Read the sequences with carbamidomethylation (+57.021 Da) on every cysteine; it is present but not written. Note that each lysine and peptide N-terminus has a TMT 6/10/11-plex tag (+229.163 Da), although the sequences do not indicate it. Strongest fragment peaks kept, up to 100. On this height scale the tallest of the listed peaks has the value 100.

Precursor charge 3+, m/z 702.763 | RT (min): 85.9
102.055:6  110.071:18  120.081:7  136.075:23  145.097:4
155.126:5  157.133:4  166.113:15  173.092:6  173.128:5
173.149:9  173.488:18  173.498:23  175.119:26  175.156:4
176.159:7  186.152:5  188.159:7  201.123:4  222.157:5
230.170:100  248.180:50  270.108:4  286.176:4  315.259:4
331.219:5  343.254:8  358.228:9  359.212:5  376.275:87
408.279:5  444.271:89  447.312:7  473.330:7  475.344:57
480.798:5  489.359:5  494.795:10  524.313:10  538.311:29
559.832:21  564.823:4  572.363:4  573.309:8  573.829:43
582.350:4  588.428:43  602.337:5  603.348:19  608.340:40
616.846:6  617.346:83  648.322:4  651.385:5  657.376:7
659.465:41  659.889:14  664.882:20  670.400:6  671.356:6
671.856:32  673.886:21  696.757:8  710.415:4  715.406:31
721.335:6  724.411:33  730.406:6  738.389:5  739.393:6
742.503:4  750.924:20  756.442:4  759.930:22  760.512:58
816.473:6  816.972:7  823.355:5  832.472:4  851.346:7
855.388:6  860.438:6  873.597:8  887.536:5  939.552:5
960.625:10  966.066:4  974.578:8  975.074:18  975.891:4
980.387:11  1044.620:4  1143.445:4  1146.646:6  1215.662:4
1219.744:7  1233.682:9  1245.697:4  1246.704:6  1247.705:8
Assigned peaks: 145.097 (internal TA-CO) | 173.092 (internal TA) | 173.128 (internal SI-CO) | 201.123 (internal SI) | 230.170 (tag ion) | 286.176 (internal ITA) | 358.228 (b1) | 376.275 (y1) | 444.271 (b4^2+) | 475.344 (y2) | 494.795 (b5^2+) | 538.311 (b6^2+) | 564.823 (b7-H2O^2+) | 573.829 (b7^2+) | 588.428 (y3) | 608.340 (b8-H2O^2+) | 617.346 (b8^2+) | 659.465 (y4) | 664.882 (b9-H2O^2+) | 673.886 (b9^2+) | 696.757 (precursor-H2O^3+) | 715.406 (b10-H2O^2+) | 724.411 (b10^2+) | 742.503 (y5-H2O) | 750.924 (b11-H2O^2+) | 759.930 (b11^2+) | 760.512 (y5) | 816.473 (b12^2+) | 816.972 (b12^2+ isotope) | 873.597 (y6) | 887.536 (b4) | 960.625 (y7) | 1146.646 (b7) | 1215.662 (b8-H2O) | 1219.744 (y10) | 1233.682 (b8)
What it could be:
* QKGDTSASITALVK [confident]
PTMs: only the fixed ones | Formula: C84[13C]12H167N20[15N]3O28 | Theoretical neutral mass: 2105.2665 Da | Matched intensity: 62% | Cleavages seen: 11 of 13 | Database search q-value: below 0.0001 | Stretches of unproven order: K2-D4

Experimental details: The specimen is from Sus scrofa domesticus. The proteins were cleaved with trypsin. Instrument = Orbitrap Fusion; fragmentation = HCD.